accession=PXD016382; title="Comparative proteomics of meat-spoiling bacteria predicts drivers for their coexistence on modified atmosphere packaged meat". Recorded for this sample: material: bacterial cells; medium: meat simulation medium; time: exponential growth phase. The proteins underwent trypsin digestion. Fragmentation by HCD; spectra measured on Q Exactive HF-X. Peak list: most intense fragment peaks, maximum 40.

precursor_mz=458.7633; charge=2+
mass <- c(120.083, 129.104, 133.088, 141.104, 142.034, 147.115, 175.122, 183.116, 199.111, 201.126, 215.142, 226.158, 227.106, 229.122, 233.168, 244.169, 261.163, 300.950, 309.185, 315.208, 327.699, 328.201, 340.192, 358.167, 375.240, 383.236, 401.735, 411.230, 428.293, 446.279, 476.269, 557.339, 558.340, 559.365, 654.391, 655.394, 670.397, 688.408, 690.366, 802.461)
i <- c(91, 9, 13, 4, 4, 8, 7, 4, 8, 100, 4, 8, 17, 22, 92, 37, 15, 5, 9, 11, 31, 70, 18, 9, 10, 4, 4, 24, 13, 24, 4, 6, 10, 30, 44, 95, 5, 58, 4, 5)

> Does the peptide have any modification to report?
None.

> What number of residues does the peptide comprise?
Residues: 8.

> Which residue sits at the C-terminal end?
That is arginine (R).

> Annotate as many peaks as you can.
y1 = 175.122, y3 = 375.240, y4 = 446.279, y5 = 559.365, y6 = 688.408, b2 = 229.122, b3 = 358.167, y6-18 = 670.397, a2 = 201.126

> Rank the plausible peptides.
DIELASLR - 0.99

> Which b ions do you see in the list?
b2 and b3.

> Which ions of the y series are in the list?
y1, y3, y4, y5 and y6.

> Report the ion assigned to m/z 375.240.
m/z 375.240 represents y3, namely the last 3 residues (SLR), charge 1+.

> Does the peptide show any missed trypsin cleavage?
Missed sites: 0.